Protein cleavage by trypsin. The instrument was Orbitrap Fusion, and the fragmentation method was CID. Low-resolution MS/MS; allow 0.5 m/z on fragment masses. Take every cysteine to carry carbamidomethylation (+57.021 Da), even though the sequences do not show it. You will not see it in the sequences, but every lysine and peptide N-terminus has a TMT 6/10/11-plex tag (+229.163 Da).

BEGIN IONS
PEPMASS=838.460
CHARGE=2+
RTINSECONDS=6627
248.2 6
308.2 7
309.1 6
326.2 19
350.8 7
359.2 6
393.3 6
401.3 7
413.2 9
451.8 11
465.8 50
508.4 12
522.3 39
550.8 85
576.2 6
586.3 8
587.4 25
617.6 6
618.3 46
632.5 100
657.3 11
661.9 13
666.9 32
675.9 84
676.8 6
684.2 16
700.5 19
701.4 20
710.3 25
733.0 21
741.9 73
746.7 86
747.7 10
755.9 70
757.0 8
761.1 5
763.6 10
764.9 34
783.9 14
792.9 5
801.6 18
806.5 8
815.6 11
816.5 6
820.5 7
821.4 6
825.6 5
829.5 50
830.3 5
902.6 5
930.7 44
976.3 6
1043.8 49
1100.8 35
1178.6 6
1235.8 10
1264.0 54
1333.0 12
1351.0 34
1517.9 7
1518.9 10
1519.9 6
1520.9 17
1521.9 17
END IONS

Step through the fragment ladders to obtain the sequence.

Neutral precursor mass: 1674.905 Da, from m/z 838.460 at charge 2+.

For the y series, read from the C-terminus and start from water plus a proton (19.018):
y2 326.2: +307.2 = a gap consistent with C(+57.02) + F, or C(+57.02) + M(+15.99)
y3 413.2: +87.0 = S
y4 576.2: +163.0 = Y
y6 746.7: +170.5 = a gap consistent with A + V, or G + L/I
y8 976.3: +229.6 = a gap consistent with D + D, or E + T, or Q + T
Interval from the last y ion to the full peptide (MH+): 699.6 = a gap consistent with K(+229.16) + L/I, after taking off the terminal +229.16

b ladder from the N-terminus, baseline proton = 1.007:
b1 587.4: +586.4 = K(+229.16) with the terminal +229.16
b2 700.5: +113.1 = L/I
b3 801.6: +101.1 = T
b4 930.7: +129.1 = E
b5 1043.8: +113.1 = L/I
b6 1100.8: +57.0 = G
b7 1264.0: +163.2 = Y
b8 1351.0: +87.0 = S
The last b ion falls 306.9 short of MH+ minus water, which corresponds to a gap consistent with C(+57.02) + F, or C(+57.02) + M(+15.99)

Combined: KLTELGYS{307.2}. These steps give only the mass of each gap. Any L could be I.

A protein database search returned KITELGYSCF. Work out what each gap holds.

307.2 Da is C(+57.02)F, whose residues add up to 307.099.
The peptide's calculated mass is 1674.906 Da.

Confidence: confident
Annotated peaks: 308.2: y2-H2O, 326.2: y2, 413.2: y3, 550.8: b6++, 576.2: y4, 587.4: b1, 632.5: b7++, 700.5: b2, 746.7: y6, 747.7: y6 M+1, 755.9: b9++, 783.9: b3-H2O, 801.6: b3, 829.5: precursor-H2O++, 902.6: a4, 930.7: b4, 976.3: y8, 1043.8: b5, 1100.8: b6, 1235.8: a7, 1264.0: b7, 1333.0: b8-H2O, 1351.0: b8